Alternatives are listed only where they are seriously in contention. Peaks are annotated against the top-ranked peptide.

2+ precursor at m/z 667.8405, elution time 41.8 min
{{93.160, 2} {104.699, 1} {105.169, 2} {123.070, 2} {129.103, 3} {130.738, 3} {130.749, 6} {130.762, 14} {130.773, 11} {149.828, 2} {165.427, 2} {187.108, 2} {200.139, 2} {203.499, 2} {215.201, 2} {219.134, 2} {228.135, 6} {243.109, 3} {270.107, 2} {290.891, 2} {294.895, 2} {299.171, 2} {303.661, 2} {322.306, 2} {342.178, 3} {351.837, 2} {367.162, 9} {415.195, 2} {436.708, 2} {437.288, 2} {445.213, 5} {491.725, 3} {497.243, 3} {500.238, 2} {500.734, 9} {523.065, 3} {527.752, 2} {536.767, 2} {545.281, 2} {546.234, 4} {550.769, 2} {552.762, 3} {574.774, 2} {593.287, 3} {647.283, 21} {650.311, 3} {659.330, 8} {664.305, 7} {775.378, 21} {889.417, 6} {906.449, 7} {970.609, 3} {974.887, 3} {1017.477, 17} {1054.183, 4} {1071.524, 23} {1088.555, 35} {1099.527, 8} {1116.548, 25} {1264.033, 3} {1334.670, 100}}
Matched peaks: 219.134 -> y2, 415.195 -> b3, 546.234 -> b4, 647.283 -> b5, 775.378 -> b6, 889.417 -> b7, 445.213 -> b7(2+), 1017.477 -> b8, 1116.548 -> b9, 500.238 -> b8-H2O(2+), 500.734 -> b8-NH3(2+), 1099.527 -> b9-NH3, 593.287 -> b10-H2O(2+), 1088.555 -> a9, 659.330 -> prec-NH3(2+), 1334.670 -> prec, 342.178 -> internal NQV
ID: REEMTKNQVSL - 0.99
Mods: none | Calculated mass: 1333.6660 Da | Precursor error: +0.3 ppm | Cleavages seen: 7 of 10 | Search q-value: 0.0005 | Measured neutral mass: 1333.666 Da

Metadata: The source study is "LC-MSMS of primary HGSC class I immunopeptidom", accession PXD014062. The material is from Homo sapiens. Experimental condition: material: ovarian tumor tissue; clinical group: high-grade serous ovarian carcinoma; extract: MHC class I immunoprecipitated peptides (W6/32). Enzyme: none (no digestion step). Instrument of acquisition: Q Exactive HF.